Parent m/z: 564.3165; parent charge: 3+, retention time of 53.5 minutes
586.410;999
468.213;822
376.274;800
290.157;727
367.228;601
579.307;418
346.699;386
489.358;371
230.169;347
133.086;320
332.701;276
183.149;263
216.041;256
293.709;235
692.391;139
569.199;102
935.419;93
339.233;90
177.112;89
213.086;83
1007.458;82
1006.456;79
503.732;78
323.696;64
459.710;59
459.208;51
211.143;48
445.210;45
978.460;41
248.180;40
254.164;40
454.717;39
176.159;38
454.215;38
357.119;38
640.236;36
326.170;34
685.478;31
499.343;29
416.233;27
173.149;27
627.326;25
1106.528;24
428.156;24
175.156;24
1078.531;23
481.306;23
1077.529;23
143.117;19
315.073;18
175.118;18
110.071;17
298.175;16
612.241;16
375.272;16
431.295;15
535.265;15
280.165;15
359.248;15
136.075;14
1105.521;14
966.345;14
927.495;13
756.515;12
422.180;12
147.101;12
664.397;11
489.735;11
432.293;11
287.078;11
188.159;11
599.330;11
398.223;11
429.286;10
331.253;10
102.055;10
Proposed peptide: [+229.1629]-HPDIY[+79.9663]AVPIK[+229.1629] (confidence 99%)
Mods: a TMT 6/10/11-plex tag on the N-terminus, phosphorylation on Y5 and a TMT 6/10/11-plex tag on K10
Chemical formula: C71[13C]8H126N15[15N]2O21P
Calculated monoisotopic mass: 1689.9261 Da
Precursor mass error: +0.9 ppm
Intensity explained: 84%
Bonds covered: 8 of 9
From protein: Tight junction protein 2 (TJP2, Q9UDY2)
Protein positions: 1114-1123
Taxon: Homo sapiens
Order not shown by the fragments: P2-D3
Fragment assignments: {"y(1)": 376.274, "y(2)": 489.358, "y(3)": 586.410, "y(3)^2+": 293.709, "y(4)": 685.478, "y(5)": 756.515, "b(1)": 367.228, "b(3)": 579.307, "b(3)^2+": 290.157, "b(4)": 692.391, "b(4)^2+": 346.699, "b(5)": 935.419, "b(5)^2+": 468.213, "b(6)": 1006.456, "b(6)^2+": 503.732, "b(7)": 1105.521, "y(1)-NH3": 359.248, "b(5)-H2O^2+": 459.208, "a(1)": 339.233, "a(4)": 664.397, "a(6)": 978.460, "a(7)": 1077.529, "int. PI-CO": 183.149, "int. PI": 211.143, "int. PD": 213.086, "int. Y[+79.9663]A-CO": 287.078, "int. Y[+79.9663]A": 315.073, "int. PDI": 326.170, "int. IY[+79.9663]": 357.119, "int. IY[+79.9663]A": 428.156, "int. PDIY[+79.9663]": 569.199, "int. PDIY[+79.9663]A": 640.236, "immonium H": 110.071, "immonium Y": 136.075, "immonium Y(ph)": 216.041, "intact tag": 230.169, "b(5)-H2O^2+ 13C": 459.710, "b(6) 13C": 1007.458, "a(7) 13C": 1078.531}

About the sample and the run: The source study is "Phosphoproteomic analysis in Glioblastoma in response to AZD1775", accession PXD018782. Species: Homo sapiens. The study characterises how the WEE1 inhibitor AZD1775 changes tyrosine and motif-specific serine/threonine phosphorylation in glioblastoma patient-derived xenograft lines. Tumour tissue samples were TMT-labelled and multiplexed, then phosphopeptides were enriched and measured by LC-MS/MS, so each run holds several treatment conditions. Experimental condition: strain: patient-derived xenograft line GBM12; material: glioblastoma xenograft tumour tissue; health: glioblastoma; method: TMT10plex labelling. Digestion of the proteins employed trypsin. Fragmentation: HCD.